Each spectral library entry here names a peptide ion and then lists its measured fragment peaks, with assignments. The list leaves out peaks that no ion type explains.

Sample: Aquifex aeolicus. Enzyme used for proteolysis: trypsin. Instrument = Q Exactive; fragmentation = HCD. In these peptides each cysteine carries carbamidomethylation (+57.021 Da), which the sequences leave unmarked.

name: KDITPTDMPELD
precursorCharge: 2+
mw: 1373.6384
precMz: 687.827
MZ,norm. int.,Ion
199.108,18,internal-TP
226.118,3,b2-H2O
227.102,66,b2-NH3
244.129,10,b2
247.128,43,y2
296.122,2,internal-PTD-H2O
312.191,3,internal-ITP
314.134,13,internal-PTD
330.164,2,internal-DIT
339.201,3,b3-H2O
340.186,22,b3-NH3
357.213,8,b3
358.144,4,internal-MPE
376.171,2,y3
386.195,2,b7++
415.181,2,internal-TPTD
430.266,3,a4
440.250,21,b4-H2O
445.175,15,internal-PTDM
451.716,2,b8++
455.213,11,y4-H2O
458.260,29,b4
473.224,48,y4
500.245,3,b9++
542.226,2,internal-PTDMP
564.766,4,b10++
604.264,6,y5
656.364,5,b6
671.270,16,internal-PTDMPE
771.389,34,b7
874.428,3,a8
884.417,16,b8-H2O
902.428,86,b8
917.391,12,y8
999.480,2,b9
1100.528,7,a10
1110.510,9,b10-H2O
1128.523,100,b10
Conf.: firm, 99%

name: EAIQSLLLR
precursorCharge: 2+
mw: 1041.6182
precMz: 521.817
MZ,norm. int.,Ion
158.092,5,y1-NH3
173.092,21,a2
175.119,37,y1
183.077,12,b2-H2O
201.087,33,b2
288.203,16,y2
296.160,13,b3-H2O
313.188,5,internal-AIQ
356.229,13,y6-H2O++
401.287,25,y3
514.371,19,y4
601.404,100,y5
712.436,31,y6-NH3
729.461,93,y6
842.545,26,y7
Conf.: firm, 99%

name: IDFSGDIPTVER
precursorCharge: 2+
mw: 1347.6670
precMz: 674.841
MZ,norm. int.,Ion
175.119,9,y1
201.123,16,a2
207.113,9,internal-FS-CO
217.097,1,internal-FS-H2O
229.118,33,b2
235.107,17,internal-FS
260.088,5,internal-SGD
263.103,5,internal-DF
274.119,2,internal-FSG-H2O
286.140,1,internal-GDI
292.128,1,internal-FSG
304.161,4,y2
332.124,3,internal-DFS-H2O
350.134,4,internal-DFS
373.172,4,internal-SGDI
376.186,7,b3
403.231,2,y3
407.156,12,internal-DFSG
445.206,3,b4-H2O
463.218,2,b4
492.245,4,a5
502.231,2,b5-H2O
504.278,3,y4
520.241,4,b5
551.784,1,y10-H2O++
583.315,2,y5-H2O
584.305,6,y5-NH3
601.330,100,y5
607.274,2,a6
617.257,4,b6-H2O
635.266,8,b6
697.391,1,y6-NH3
714.414,42,y6
829.441,14,y7
886.462,51,y8
955.481,3,y9-H2O
973.494,64,y9
1102.548,1,y10-H2O
1120.562,30,y10
1217.577,2,y11-H2O
1218.563,1,y11-NH3
1235.590,27,y11
Conf.: firm, 99%

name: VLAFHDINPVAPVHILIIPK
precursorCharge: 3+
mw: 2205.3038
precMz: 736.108
MZ,norm. int.,Ion
169.134,18,internal-PV-CO
185.165,21,a2
197.128,7,internal-PV
213.160,21,b2
226.155,13,y2-H2O
244.165,78,y2
268.165,6,internal-PVA
284.197,17,b3
334.187,7,internal-PVH
357.249,7,y3
417.283,12,y7++
455.742,13,b8++
477.321,6,internal-HILI
504.271,17,b9++
515.345,16,y9++
550.863,8,y10++
560.356,14,internal-PVHIL
568.326,7,b5
583.419,8,y5
648.921,5,y12++
673.440,25,internal-PVHILI
683.349,12,b6
696.504,6,y6
755.912,17,b14++
796.437,14,b7
812.451,15,b15++
833.562,12,y7
868.996,20,b16++
882.480,5,a8
893.462,9,b8-NH3
910.478,100,b8
925.545,12,b17++
926.042,16,b17++ iso1
1029.682,35,y9
1100.719,25,y10
1106.602,11,b10
1177.634,18,b11
1373.761,5,b13
Conf.: firm, 99%

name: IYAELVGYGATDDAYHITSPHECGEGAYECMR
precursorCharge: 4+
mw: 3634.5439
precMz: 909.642
MZ,norm. int.,Ion
175.117,19,y1
249.159,100,a2
277.154,72,b2
278.112,16,internal-GYG
314.171,52,internal-AEL
348.191,40,b3
364.149,36,internal-YAE
413.237,15,internal-AELV
449.238,14,a4
477.233,79,b4
590.317,31,b5
798.302,36,y13++
841.815,17,y14++
867.010,16,y22+++
886.355,24,y7
890.689,14,y23+++
892.348,33,y15++
948.885,23,y16++
964.050,23,y25+++
983.068,71,y26+++
1016.072,22,y27+++
1072.413,21,y9
1098.941,21,y18++
1232.451,26,y10
1300.027,35,y22++
1361.485,26,y11
1364.044,44,y24++
1474.093,28,y26++
Conf.: firm, 99%